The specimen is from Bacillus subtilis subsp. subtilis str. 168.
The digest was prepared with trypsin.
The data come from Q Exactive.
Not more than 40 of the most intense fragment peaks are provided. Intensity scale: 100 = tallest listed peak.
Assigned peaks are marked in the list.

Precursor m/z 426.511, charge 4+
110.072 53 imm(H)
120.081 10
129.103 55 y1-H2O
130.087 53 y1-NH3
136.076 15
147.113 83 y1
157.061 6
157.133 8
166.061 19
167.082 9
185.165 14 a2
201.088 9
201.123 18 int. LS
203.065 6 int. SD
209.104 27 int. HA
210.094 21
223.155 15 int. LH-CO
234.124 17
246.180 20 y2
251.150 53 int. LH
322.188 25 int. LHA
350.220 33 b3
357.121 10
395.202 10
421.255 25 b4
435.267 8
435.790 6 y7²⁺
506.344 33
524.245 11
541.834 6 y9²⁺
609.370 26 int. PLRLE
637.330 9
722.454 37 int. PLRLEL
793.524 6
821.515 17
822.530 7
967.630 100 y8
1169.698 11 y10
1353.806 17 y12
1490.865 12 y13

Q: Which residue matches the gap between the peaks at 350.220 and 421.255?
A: It works out to 71.035, which fits alanine (A) (residue mass 71.037).

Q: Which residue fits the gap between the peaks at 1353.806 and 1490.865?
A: Spacing 137.059 -> histidine (H), residue mass 137.059.

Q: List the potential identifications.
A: VLHALSDPLRLELVK (prob. 99%)

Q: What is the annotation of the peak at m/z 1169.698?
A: At m/z 1169.698 the ion is y10, which denotes the last 10 residues (SDPLRLELVK), charge 1+.

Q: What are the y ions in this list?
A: y1, y2, y7, y8, y9, y10, y12 and y13.

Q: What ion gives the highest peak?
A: That peak, m/z 967.630, is y8: the last 8 residues (PLRLELVK), charge 1+.